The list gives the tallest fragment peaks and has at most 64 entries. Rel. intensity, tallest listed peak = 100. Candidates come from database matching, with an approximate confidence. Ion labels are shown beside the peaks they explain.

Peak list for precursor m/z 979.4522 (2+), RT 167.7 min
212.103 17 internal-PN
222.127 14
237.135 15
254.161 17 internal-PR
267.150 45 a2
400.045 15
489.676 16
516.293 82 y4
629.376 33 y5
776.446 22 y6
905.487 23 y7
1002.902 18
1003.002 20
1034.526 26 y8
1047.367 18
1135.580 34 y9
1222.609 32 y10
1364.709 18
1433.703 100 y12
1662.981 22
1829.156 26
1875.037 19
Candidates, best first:
* FFDDPNSTEEFLPRPF | almost certain, 99%
Monoisotopic mass: 1956.8894 Da
Measured neutral mass: 1956.890 Da
Specificity: one end was not made by the enzyme
Order taken from the database: F1-D4, P5-N6, P13-F16

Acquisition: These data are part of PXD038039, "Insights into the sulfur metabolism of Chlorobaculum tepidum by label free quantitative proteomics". The analysed material came from Chlorobaculum tepidum TLS. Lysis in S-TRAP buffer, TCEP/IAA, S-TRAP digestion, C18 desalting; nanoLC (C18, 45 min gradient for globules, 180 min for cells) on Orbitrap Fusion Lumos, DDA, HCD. Conditions of this sample: material: whole cell lysate; time: 40 hours post incubation. The protein sample was treated with trypsin for digestion. The spectra were recorded with HCD fragmentation.